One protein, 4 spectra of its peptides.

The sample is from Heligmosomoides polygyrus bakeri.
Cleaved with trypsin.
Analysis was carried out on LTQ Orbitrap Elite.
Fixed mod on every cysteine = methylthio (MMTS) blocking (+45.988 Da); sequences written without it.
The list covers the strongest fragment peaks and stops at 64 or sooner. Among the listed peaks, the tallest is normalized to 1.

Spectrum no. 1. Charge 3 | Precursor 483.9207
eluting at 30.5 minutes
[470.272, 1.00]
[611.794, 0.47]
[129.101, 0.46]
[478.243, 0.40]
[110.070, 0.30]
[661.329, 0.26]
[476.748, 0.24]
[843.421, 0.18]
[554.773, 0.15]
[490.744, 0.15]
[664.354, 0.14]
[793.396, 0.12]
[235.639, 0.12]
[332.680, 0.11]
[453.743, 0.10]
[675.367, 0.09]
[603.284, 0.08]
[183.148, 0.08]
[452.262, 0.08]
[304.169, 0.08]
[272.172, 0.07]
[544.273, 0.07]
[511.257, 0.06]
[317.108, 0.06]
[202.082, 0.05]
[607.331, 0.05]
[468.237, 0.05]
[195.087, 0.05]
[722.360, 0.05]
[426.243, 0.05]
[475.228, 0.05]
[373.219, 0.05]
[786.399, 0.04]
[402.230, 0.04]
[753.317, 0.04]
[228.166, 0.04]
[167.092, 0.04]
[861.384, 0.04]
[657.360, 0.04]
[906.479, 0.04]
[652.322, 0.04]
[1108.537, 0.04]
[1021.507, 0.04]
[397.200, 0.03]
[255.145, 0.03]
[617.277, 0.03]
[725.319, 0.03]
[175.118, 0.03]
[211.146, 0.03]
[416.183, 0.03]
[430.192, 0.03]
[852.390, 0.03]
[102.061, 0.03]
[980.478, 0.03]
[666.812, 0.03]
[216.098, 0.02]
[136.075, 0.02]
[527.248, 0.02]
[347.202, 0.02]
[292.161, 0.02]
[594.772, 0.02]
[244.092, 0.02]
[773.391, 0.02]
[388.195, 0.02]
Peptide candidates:
1) KVNSDIEGHPTPR (confidence 99%)
Explained peaks: y1 (175.118), y2 (272.172), y3 (373.219), y4 (470.272), y4++ (235.639), y5 (607.331), y5++ (304.169), y6 (664.354), y6++ (332.680), y7 (793.396), y7++ (397.200), y8 (906.479), y8++ (453.743), y9 (1021.507), y9++ (511.257), y10 (1108.537), y10++ (554.773), y11++ (611.794), y12++ (661.329), b5 (544.273), b6 (657.360), b7 (786.399), b8 (843.421), b9 (980.478), b9++ (490.744), y2-NH3 (255.145), y4-H2O (452.262), y7-H2O++ (388.195), y11-NH3++ (603.284), y12-H2O++ (652.322), b2-NH3 (211.146), b5-NH3 (527.248), prec-NH3+++ (478.243), int(GH-CO) (167.092), int(GH) (195.087), int(NS) (202.082), int(NSD) (317.108), int(NSDI) (430.192), immonium H (110.070)

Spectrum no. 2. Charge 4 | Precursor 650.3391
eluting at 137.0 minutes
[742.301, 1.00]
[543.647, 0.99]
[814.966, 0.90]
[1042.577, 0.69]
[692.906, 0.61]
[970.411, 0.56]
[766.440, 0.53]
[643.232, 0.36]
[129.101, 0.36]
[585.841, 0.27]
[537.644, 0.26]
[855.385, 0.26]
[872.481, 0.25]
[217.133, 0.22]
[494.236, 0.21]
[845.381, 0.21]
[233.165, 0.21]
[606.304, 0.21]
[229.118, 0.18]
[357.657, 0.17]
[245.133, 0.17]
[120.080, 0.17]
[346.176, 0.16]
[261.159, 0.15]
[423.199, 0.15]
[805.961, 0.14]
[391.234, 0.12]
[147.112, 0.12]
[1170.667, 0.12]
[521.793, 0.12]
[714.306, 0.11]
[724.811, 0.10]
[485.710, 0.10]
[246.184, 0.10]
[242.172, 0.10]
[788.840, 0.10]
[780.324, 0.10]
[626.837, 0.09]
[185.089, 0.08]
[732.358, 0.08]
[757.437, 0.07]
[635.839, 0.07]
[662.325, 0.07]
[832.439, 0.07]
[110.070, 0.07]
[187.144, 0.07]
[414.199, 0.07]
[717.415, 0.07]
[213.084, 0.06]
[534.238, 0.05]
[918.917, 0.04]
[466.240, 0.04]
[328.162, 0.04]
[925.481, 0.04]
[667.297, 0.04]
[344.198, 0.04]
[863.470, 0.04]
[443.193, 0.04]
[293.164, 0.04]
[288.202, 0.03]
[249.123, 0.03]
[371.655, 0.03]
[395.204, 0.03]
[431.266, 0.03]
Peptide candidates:
1) DGIHACVIDPFTIKPLDQETIVK (confidence 99%)
Explained peaks: y1 (147.112), y2 (246.184), y6 (717.415), y7 (832.439), y9 (1042.577), y9++ (521.793), y10 (1170.667), y10++ (585.841), y12++ (692.906), y13++ (766.440), y14++ (814.966), y14+++ (543.647), y15++ (872.481), b4 (423.199), b5 (494.236), b6 (643.232), b7 (742.301), b7++ (371.655), b8 (855.385), b9 (970.411), b9++ (485.710), b10++ (534.238), y1-H2O (129.101), y13-H2O++ (757.437), y14-H2O++ (805.961), y15-H2O++ (863.470), a4 (395.204), a5 (466.240), a7 (714.306), int(ID) (229.118), int(FT) (249.123), int(PFT) (346.176), immonium H (110.070), immonium F (120.080)

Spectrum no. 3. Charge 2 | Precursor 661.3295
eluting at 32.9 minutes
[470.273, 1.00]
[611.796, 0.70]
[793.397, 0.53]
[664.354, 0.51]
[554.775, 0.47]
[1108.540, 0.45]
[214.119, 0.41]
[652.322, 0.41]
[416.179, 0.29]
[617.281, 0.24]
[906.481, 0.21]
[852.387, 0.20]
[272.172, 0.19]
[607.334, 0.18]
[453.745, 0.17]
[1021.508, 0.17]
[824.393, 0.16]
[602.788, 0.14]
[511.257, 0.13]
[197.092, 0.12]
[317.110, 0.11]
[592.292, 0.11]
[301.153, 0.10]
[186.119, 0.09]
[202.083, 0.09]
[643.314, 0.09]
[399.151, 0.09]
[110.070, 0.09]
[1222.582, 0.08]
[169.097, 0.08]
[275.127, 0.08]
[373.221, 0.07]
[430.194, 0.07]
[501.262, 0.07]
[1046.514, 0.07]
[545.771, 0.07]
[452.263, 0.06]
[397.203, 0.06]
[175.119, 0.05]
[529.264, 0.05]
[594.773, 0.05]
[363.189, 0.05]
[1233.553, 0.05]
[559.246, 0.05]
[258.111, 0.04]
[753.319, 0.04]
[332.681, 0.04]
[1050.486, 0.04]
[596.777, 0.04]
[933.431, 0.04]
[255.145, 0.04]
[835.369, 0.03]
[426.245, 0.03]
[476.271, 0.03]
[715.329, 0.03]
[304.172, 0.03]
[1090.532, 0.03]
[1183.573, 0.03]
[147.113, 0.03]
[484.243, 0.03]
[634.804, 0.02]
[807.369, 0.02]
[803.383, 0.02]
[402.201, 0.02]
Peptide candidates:
1) VNSDIEGHPTPR (confidence 99%)
Explained peaks: y1 (175.119), y2 (272.172), y3 (373.221), y4 (470.273), y5 (607.334), y6 (664.354), y6++ (332.681), y7 (793.397), y7++ (397.203), y8 (906.481), y8++ (453.745), y9 (1021.508), y9++ (511.257), y10 (1108.540), y10++ (554.775), y11 (1222.582), y11++ (611.796), b2 (214.119), b3 (301.153), b4 (416.179), b5 (529.264), b7 (715.329), b8 (852.387), b10 (1050.486), y2-NH3 (255.145), y4-H2O (452.263), y10-H2O (1090.532), y10-H2O++ (545.771), y11-H2O++ (602.788), b2-NH3 (197.092), b4-NH3 (399.151), a8 (824.393), prec-H2O++ (652.322), int(NS) (202.083), int(NSD) (317.110), int(NSDI) (430.194), immonium H (110.070)

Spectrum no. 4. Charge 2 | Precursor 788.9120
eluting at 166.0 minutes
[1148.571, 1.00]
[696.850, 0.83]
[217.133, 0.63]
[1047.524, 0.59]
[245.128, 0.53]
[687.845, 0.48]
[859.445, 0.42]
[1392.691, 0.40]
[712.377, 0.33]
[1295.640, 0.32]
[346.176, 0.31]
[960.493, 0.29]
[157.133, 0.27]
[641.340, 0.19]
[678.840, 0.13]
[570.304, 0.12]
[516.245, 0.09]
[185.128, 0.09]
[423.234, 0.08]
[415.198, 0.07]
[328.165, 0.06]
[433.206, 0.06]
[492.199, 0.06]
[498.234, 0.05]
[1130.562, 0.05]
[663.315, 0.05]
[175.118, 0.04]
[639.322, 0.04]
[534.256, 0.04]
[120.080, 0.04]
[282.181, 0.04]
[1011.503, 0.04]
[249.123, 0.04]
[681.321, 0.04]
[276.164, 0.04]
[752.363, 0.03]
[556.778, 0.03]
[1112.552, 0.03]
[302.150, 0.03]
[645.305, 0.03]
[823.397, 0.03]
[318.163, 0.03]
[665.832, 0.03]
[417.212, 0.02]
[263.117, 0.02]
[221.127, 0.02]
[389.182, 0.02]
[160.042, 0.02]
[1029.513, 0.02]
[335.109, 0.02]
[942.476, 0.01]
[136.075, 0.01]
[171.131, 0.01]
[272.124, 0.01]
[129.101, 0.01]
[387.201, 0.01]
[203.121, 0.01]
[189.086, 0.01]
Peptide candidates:
1) AIPFTSTFAAFFTR (confidence 99%)
Explained peaks: y1 (175.118), y2 (276.164), y3 (423.234), y4 (570.304), y5 (641.340), y6 (712.377), y7 (859.445), y8 (960.493), y9 (1047.524), y10 (1148.571), y11 (1295.640), y12 (1392.691), y12++ (696.850), b2 (185.128), b3 (282.181), y8-H2O (942.476), y9-H2O (1029.513), y10-H2O (1130.562), y11-H2O++ (639.322), y12-H2O++ (687.845), a2 (157.133), int(TS) (189.086), int(PF-CO) (217.133), int(FT-CO) (221.127), int(PF) (245.128), int(FT) (249.123), int(PFT-H2O) (328.165), int(PFT) (346.176), int(PFTS) (433.206), int(PFTST) (534.256), int(PFTSTF) (681.321), immonium F (120.080)

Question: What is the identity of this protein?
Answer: transketolase (HPBE_LOCUS24200, A0A183GND1).

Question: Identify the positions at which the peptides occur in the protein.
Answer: KVNSDIEGHPTPR (82-94), VNSDIEGHPTPR (83-94), AIPFTSTFAAFFTR (364-377), DGIHACVIDPFTIKPLDQETIVK (494-516).

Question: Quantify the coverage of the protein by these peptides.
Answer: 50 out of 588 residues (9%).